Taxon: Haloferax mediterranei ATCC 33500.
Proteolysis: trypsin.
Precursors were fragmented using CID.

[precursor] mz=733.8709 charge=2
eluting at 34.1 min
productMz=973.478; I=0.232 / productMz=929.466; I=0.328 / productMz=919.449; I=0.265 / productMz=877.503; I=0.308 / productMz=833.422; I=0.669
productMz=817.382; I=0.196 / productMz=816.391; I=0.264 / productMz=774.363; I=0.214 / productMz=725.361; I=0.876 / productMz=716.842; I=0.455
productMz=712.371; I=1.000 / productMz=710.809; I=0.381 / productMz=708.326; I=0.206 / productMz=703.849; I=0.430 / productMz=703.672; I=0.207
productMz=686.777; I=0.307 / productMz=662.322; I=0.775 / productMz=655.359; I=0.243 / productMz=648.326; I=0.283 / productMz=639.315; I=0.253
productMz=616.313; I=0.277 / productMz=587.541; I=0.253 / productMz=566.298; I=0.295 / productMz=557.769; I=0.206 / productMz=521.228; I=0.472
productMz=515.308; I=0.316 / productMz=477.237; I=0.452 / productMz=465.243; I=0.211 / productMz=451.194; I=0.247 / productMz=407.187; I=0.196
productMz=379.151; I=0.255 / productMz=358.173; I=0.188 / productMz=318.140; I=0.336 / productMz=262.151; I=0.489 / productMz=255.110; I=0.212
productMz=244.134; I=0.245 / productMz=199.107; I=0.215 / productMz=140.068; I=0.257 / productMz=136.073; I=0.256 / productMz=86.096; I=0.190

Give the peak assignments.
725.361 = p-NH3++ | 662.322 = y6 | 833.422 = y7 | 262.151 = y2 | 521.228 = b5 | 477.237 = y4 | 318.140 = b3-H2O | 929.466 = y8-NH3 | 566.298 = y10++ | 616.313 = b6-H2O | 919.449 = b8 | 816.391 = y7-NH3 | 639.315 = y11-NH3++ | 973.478 = b9-NH3 | 465.243 = y8-NH3++ | 86.096 = Imm-L/I

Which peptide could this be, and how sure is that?
ATYNALK[Carbamyl]NASQSR
P(correct): 0.90
Not ruled out: none

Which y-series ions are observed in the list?
y2, y4, y6, y7 and y10.

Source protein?
Small ribosomal subunit protein uS5 (rpsE, I3R7N9), residues 188 to 200; the same sequence is also encoded elsewhere (other genes: 1).

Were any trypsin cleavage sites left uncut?
None were missed.